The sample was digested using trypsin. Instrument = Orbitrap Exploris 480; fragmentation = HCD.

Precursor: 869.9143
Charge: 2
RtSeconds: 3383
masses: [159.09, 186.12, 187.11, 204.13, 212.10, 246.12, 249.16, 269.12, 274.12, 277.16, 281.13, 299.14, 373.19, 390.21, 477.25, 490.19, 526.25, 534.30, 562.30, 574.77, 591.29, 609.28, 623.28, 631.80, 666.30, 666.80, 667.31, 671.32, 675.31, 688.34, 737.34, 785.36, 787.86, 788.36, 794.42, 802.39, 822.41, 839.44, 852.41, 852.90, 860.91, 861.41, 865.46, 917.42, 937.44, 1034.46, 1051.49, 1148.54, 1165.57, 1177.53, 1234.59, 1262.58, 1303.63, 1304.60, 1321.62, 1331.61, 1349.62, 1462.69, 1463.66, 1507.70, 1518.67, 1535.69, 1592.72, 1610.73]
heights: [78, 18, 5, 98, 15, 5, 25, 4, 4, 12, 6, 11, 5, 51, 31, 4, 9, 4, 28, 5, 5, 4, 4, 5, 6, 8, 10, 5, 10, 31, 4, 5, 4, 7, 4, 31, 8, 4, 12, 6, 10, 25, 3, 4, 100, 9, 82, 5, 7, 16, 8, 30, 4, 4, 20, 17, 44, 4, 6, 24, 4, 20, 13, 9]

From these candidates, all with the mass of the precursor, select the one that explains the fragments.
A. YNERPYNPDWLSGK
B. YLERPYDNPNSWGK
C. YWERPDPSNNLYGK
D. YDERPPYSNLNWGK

B - YLERPYDNPNSWGK.

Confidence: 99%
Labelled peaks: 159.09: W immonium | 186.12: y2-H2O | 187.11: y2-NH3 | 204.13: y2 | 212.10: NP internal | 246.12: SW-CO internal | 249.16: a2 | 274.12: SW internal | 277.16: b2 | 281.13: PNS-H2O internal | 299.14: PNS internal | 373.19: y3-NH3 | 390.21: y3 | 477.25: y4 | 490.19: PYDN internal | 526.25: b8(2+) | 534.30: a4 | 562.30: b4 | 574.77: b9(2+) | 591.29: y5 | 623.28: b10-NH3(2+) | 631.80: b10(2+) | 666.30: b11-H2O(2+) | 666.80: b11-NH3(2+) | 667.31: y11(2+) | 671.32: y6-NH3 | 675.31: b11(2+) | 688.34: y6 | 785.36: y7-NH3 | 787.86: b13-H2O(2+) | 788.36: b13-H2O(2+)+i | 794.42: a6 | 802.39: y7 | 822.41: b6 | 860.91: precursor-H2O(2+) | 861.41: precursor-NH3(2+) | 917.42: y8 | 937.44: b7 | 1034.46: b8-NH3 | 1051.49: b8 | 1148.54: b9 | 1177.53: y10 | 1234.59: a10 | 1262.58: b10 | 1321.62: a11 | 1331.61: b11-H2O | 1349.62: b11 | 1507.70: a12 | 1518.67: b12-NH3 | 1535.69: b12 | 1592.72: b13